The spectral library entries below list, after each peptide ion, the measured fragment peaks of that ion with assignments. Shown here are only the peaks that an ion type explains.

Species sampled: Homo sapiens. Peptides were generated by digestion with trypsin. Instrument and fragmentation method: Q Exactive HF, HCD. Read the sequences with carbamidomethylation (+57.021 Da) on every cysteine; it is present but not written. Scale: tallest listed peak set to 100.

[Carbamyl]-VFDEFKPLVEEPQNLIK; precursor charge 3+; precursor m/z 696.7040
120.081,86 immonium F; 129.102,71 y1-H2O; 130.086,9 y1-NH3; 143.081,50 b1
147.113,17 y1; 183.149,11 int(PL-CO); 211.144,15 int(PL); 226.118,14 int(PQ)
235.108,8 int(FD-CO); 245.076,26 int(DE); 260.197,11 y2; 263.102,29 int(FD)
276.170,30 int(FK); 290.149,8 b2; 310.212,10 int(PLV); 340.161,22 int(PQN)
356.720,20 y6++; 392.144,56 int(FDE); 438.307,9 int(KPLV); 439.254,8 int(PLVE)
453.244,27 int(PQNL); 487.323,13 y4; 534.218,11 b4; 539.213,11 int(FDEF)
566.329,11 int(PQNLI); 704.413,7 y12++; 712.434,100 y6; 823.465,9 y7-H2O
841.477,19 y7; 970.518,33 y8; 1069.587,17 y9; 1262.706,8 y11-NH3
1279.725,78 y11
Conf.: 0.90

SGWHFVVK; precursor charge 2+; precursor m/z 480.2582
120.081,19 immonium F; 129.102,51 y1-H2O; 130.086,60 y1-NH3; 145.061,10 b2
147.113,71 y1; 159.092,100 immonium W; 246.181,32 y2; 247.143,10 int(FV)
285.134,27 int(HF); 315.193,16 y5++; 324.145,9 int(WH); 345.250,14 y3
384.203,20 int(HFV); 399.718,9 y6-NH3++; 408.231,10 y6++; 436.742,11 y7++
440.204,12 a4; 468.199,26 b4; 483.272,16 int(HFVV); 492.318,27 y4
587.272,19 a5; 615.267,47 b5; 629.377,43 y5; 686.338,16 a6
714.335,46 b6; 813.401,11 b7
Conf.: 0.99